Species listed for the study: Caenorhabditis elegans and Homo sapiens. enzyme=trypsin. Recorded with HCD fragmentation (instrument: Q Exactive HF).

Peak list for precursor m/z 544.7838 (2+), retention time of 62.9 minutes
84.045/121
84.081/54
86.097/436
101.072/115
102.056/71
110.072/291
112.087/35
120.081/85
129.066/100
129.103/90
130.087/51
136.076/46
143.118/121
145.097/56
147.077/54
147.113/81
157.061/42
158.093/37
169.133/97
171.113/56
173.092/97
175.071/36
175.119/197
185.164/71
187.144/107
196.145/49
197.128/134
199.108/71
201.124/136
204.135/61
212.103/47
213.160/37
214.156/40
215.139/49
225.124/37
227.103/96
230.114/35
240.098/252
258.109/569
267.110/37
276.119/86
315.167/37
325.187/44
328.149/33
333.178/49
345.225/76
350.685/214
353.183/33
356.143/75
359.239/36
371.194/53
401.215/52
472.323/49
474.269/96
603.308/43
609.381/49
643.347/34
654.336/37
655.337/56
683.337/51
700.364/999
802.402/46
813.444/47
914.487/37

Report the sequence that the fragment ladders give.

Precursor neutral mass is 1087.553 Da (m/z 544.7838, charge state 2+).

From the C-terminus, the y series, with water plus one proton (19.018) as its origin:
y1 175.119: +156.101 = R
y3 345.225: +170.106 = tentatively A + V, or G + L/I, order unknown
y4 474.269: +129.044 = E
y5 603.308: +129.039 = E
y6 700.364: +97.056 = P
y7 813.444: +113.080 = L/I
y8 914.487: +101.043 = T
Last y ion to MH+: 174.07 = maybe S + S

The b-ion series, read from the N-terminus, with a start of 1.007 (one proton):
b2 175.071: +174.064 = maybe S + S
b3 276.119: +101.048 = T

So far the sequence reads [174.064]TLPEE[170.106]R, with masses in place of the unread parts. Mass does not tell L from I, so L stands for either.

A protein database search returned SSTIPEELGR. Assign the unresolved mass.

174.064 = SS (calculated 174.064)
170.106 = LG (calculated 170.106)
Total: 1087.551 Da calculated, 1087.553 Da from the precursor.

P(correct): 0.99
Interpreted peaks:
y6 700.364
b3-H2O 258.109
immonium L/I 86.097
y6^2+ 350.685
y1 175.119
internal-TI-H2O 197.128
internal-LG-CO 143.118
immonium E-H2O 84.045
internal-TI-CO 187.144
internal-PE 227.103
y4 474.269
b3 276.119
y3 345.225
internal-PEE 356.143
internal-PE-CO 199.108
immonium E 102.056
internal-LG 171.113
a2 147.077
b4-H2O 371.194
y6-NH3 683.337
internal-TI 215.139
y7 813.444
y5 603.308
b2-H2O 157.061
y8 914.487
y1-NH3 158.093
b2 175.071
immonium R-NH3 112.087